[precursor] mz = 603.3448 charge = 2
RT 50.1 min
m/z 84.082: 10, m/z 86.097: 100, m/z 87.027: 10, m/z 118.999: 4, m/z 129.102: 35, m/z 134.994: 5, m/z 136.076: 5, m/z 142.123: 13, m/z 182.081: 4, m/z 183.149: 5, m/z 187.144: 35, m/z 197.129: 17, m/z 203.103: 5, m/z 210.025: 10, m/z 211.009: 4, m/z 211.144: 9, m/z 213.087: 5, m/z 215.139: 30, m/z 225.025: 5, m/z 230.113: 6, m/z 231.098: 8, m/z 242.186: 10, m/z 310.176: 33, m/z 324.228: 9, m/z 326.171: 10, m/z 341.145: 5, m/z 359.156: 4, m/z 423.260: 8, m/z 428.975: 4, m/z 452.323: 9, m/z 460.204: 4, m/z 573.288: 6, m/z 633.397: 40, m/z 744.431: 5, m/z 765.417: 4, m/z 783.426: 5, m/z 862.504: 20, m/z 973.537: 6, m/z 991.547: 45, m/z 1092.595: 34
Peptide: ITETQPIIKY
Match confidence: 99%
Other possibilities: none
Molecular formula: C56H92N12O17
Precursor error: +3.9 ppm
Explained intensity: 85%
Bond coverage: 7 of 9
Protein match: UMP-CMP kinase (GEV33_003725, A0A8J6LH96)
Residues: 175-184
Measured neutral mass: 1204.675 Da
Stretches of unproven order: T4-Q5, P6-I7
Peak assignments:
84.082	immonium K-NH3
86.097	immonium L/I
136.076	immonium Y
182.081	y1
183.149	int. PI-CO
187.144	a2
197.129	b2-H2O
203.103	int. TE-CO
211.144	int. PI
213.087	int. TE-H2O
215.139	b2
230.113	int. TQ
231.098	int. TE
242.186	int. IK
310.176	y2
324.228	int. PII
326.171	b3-H2O
341.145	int. ETQ-H2O
359.156	int. ETQ
423.260	y3
452.323	int. PIIK
460.204	int. TETQ
573.288	b5
633.397	y5
744.431	y6-NH3
765.417	b7-H2O
783.426	b7
862.504	y7
973.537	y8-H2O
991.547	y8
1092.595	y9

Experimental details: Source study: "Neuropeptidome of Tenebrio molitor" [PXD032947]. Origin (species): Tenebrio molitor. These are peptides measured without any protease digest. Instrument for these spectra: Q Exactive.